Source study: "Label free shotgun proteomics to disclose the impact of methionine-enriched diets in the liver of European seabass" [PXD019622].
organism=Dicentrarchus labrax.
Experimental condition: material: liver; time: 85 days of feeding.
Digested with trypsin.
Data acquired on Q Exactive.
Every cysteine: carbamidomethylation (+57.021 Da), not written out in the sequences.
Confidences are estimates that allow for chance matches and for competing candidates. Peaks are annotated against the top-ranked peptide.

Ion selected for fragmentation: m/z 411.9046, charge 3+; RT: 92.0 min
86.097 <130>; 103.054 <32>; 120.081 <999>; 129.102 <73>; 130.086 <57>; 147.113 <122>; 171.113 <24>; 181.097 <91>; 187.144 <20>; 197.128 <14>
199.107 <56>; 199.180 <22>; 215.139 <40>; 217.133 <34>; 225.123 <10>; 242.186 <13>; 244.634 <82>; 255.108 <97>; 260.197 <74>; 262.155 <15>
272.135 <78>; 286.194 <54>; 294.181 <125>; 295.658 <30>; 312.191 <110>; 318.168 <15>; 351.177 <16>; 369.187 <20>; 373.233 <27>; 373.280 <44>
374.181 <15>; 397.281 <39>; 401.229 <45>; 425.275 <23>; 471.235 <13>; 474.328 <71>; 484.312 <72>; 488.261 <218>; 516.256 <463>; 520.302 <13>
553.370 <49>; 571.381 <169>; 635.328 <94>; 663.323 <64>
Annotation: imm L/I = 86.097, imm F = 120.081, y1-H2O = 129.102, y1-NH3 = 130.086, y1 = 147.113, PT-CO internal = 171.113, PT-H2O internal = 181.097, y3 2+ = 187.144, TL-H2O internal = 197.128, PT internal = 199.107, TL internal = 215.139, y2-H2O = 242.186, b2-NH3 = 255.108, y2 = 260.197, b2 = 272.135, y5 2+ = 286.194, PTL-H2O internal = 294.181, PTL internal = 312.191, b3-H2O = 351.177, b3 = 369.187, y3 = 373.280, RPF internal = 401.229, PTLI internal = 425.275, y4 = 474.328, a4 = 488.261, b4 = 516.256, y5-H2O = 553.370, y5 = 571.381, a5 = 635.328, b5 = 663.323
Candidate peptides:
1) DRPFFPTLIK	high, 99%
PTMs: none
Elemental formula: C60H92N14O14
Calculated monoisotopic mass: 1232.6917 Da
Mass error: +0.2 ppm
Matched intensity: 89%
Bonds covered: 8 of 9
Precursor neutral mass: 1232.692 Da
Order not fixed by the main ion series: D1-R2